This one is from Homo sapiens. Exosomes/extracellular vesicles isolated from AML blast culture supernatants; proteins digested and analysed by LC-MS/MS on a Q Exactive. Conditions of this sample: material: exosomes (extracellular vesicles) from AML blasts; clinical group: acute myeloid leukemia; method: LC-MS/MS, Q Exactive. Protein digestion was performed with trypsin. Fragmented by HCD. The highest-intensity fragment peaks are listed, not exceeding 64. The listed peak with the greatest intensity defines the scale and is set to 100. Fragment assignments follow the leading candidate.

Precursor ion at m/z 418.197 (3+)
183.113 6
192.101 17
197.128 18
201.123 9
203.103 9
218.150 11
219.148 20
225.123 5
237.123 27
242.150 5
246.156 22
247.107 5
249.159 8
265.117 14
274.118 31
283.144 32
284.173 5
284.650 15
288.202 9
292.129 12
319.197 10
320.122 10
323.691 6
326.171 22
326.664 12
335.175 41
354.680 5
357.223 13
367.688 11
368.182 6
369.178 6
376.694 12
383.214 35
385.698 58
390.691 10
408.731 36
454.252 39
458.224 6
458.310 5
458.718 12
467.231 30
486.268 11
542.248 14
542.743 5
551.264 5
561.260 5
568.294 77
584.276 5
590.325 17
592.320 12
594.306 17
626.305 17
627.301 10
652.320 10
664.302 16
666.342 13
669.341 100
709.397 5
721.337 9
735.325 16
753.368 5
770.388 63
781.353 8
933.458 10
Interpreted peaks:
m/z 246.156: y2
m/z 383.214: y3
m/z 454.252: y4
m/z 568.294: y5
m/z 284.650: y5++
m/z 669.341: y6
m/z 335.175: y6++
m/z 770.388: y7
m/z 385.698: y7++
m/z 933.458: y8
m/z 467.231: y8++
m/z 320.122: b3
m/z 551.264: y5-NH3
m/z 652.320: y6-NH3
m/z 326.171: y6-H2O++
m/z 326.664: y6-NH3++
m/z 753.368: y7-NH3
m/z 376.694: y7-H2O++
m/z 458.224: y8-H2O++
m/z 458.718: y8-NH3++
m/z 292.129: a3
m/z 203.103: internal TT
m/z 237.123: internal YT-CO
m/z 247.107: internal YT-H2O
m/z 265.117: internal YT
Rank 1: N[Deamidated]GFYTTNAHAR 0.99
Mods: deamidation on N1 | Elemental formula: C54H77N17O18 | Calculated monoisotopic mass: 1251.5632 Da | Share of listed intensity explained: 58% | Cleavages seen: 7 of 10 | Protein: N-acetylgalactosamine-6-sulfatase (GALNS, P34059) | Position in protein: 95-105 | Species: Homo sapiens | Precursor neutral mass: 1251.569 Da | Residues whose order the peaks leave open: N1-F3, A10-R11